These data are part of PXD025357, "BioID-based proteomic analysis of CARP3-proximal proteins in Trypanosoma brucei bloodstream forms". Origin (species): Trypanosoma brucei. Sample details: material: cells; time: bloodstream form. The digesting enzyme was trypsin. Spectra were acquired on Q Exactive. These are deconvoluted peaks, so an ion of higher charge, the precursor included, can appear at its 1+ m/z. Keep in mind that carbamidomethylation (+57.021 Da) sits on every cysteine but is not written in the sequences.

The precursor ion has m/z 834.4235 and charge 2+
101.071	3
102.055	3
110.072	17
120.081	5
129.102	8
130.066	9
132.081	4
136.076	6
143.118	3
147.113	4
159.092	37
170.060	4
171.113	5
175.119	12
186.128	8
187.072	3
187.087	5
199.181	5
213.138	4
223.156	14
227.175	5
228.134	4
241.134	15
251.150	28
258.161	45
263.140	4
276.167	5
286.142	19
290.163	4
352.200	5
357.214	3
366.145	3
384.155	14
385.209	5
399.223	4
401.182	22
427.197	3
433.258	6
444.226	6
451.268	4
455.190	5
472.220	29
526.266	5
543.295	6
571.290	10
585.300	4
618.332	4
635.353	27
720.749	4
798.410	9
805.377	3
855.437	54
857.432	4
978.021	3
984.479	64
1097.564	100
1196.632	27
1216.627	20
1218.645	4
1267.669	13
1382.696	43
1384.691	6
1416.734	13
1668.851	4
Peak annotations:
175.119 y1+
276.167 y2+
635.353 y5+
798.410 y6+
855.437 y7+
984.479 y8+
1097.564 y9+
1196.632 y10+
1267.669 y11+
1382.696 y12+
401.182 b3+
472.220 b4+
571.290 b5+
258.161 a2+
444.226 a4+
543.295 a5+
143.118 AV-CO internal
171.113 AV internal
187.072 DA internal
263.140 YV internal
286.142 VDA internal
385.209 VDAV internal
399.223 DAVI internal
102.055 immonium E
136.076 immonium Y
159.092 immonium W
Proposed peptide: WVDAVIEGYPYVTR
Est. probability: 99%
Elemental formula: C79H114N18O22; Matched intensity: 68%; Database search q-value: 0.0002; Source protein: Ethanolamine-phosphate cytidylyltransferase (Tb11.01.5730, Q382C3); Residues: 97-110; Taxon: Trypanosoma brucei; Neutral mass: 1666.832 Da; Residues whose order the peaks leave open: W1-V2, P10-V12